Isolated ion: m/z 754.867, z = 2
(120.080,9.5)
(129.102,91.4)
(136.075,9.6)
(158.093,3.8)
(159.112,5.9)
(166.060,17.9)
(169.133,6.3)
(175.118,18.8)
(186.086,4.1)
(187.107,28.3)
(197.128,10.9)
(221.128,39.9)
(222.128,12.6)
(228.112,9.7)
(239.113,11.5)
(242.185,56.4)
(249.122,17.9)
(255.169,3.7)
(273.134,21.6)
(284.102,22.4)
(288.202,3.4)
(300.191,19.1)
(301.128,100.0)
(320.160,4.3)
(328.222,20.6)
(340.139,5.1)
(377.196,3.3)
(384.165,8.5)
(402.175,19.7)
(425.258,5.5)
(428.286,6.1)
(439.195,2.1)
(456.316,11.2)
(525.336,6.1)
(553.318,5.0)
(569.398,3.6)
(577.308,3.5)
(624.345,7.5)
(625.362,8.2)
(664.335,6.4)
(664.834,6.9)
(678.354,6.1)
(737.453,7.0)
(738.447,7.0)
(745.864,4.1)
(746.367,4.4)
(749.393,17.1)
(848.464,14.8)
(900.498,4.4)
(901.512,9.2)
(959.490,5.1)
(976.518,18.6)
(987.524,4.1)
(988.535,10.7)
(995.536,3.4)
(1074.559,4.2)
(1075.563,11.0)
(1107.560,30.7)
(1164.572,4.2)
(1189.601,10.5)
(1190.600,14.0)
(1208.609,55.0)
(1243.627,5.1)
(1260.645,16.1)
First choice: YHTMQVATSIMAR (confidence 99%)
Modifications: none
Formula: C64H105N19O19S2
Share of listed intensity explained: 41%
Cleavages seen: 9 of 12
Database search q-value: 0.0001
Protein match: Nucleolar complex protein 4 homolog (Noc4l, Q8BHY2)
Location: 182-194
Measured neutral mass: 1507.719 Da
Annotated peaks:
imm Y: 136.075
y1-NH3: 158.093
y1: 175.118
int(HT): 239.113
a2: 273.134
b2: 301.128
y3: 377.196
b3-H2O: 384.165
b3: 402.175
y5: 577.308
y12-H2O^2: 664.335
y12-H2O^2 M+1: 664.834
y6: 678.354
p-H2O^2: 745.864
p-H2O^2 M+1: 746.367
y7: 749.393
y8: 848.464
y9-NH3: 959.490
y9: 976.518
y10: 1107.560
y11-H2O: 1190.600
y11: 1208.609

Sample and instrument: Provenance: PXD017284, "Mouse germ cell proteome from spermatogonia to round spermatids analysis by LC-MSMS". This sample is of Mus musculus origin. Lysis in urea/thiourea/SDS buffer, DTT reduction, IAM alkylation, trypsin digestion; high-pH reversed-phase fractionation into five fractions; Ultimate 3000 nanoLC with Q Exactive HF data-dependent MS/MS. Experimental condition: material: male germ cells; fraction: fraction 5. Protease used: trypsin. Mass spectrometer Q Exactive HF, fragmentation HCD.